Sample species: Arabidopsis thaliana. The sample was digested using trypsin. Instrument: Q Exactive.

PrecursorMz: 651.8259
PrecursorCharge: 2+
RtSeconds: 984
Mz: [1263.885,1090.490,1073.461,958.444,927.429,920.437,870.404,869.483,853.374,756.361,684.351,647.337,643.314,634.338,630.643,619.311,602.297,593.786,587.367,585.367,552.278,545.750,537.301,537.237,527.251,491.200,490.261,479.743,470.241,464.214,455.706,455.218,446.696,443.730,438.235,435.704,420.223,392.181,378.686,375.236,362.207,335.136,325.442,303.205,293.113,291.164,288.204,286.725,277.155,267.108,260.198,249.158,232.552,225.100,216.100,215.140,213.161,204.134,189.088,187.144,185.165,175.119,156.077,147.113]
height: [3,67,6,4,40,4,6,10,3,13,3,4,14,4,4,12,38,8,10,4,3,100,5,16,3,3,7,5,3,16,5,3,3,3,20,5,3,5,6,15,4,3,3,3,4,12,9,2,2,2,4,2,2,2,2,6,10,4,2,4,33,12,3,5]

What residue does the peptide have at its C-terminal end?
Residue: arginine (R).

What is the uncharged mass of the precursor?
(m/z − 1.00728) × 2 = 1301.637 Da.

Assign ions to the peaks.
175.119 (y1+), 375.236 (y3+), 490.261 (y4+), 619.311 (y5+), 756.361 (y6+), 378.686 (y6++), 870.404 (y7+), 435.704 (y7++), 927.429 (y8+), 464.214 (y8++), 1090.490 (y9+), 545.750 (y9++), 602.297 (y10++), 213.161 (b2+), 684.351 (b6+), 853.374 (y7-NH3+), 455.218 (y8-H2O++), 1073.461 (y9-NH3+), 537.237 (y9-NH3++), 593.786 (y10-NH3++), 455.706 (b8-H2O++), 185.165 (a2+), 643.314 (precursor-NH3++), 249.158 (internal IY-CO), 267.108 (internal HE), 277.155 (internal IY), 335.136 (internal YGN)

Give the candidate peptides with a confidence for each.
1) VIYGNHEDTVR | 99%

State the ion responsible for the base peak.
The peak at m/z 545.750 is assigned to y9++, which represents the last 9 residues (YGNHEDTVR), charge 2+.

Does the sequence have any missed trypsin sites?
Count: 0.

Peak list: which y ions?
y1, y3, y4, y5, y6, y7, y8, y9 and y10.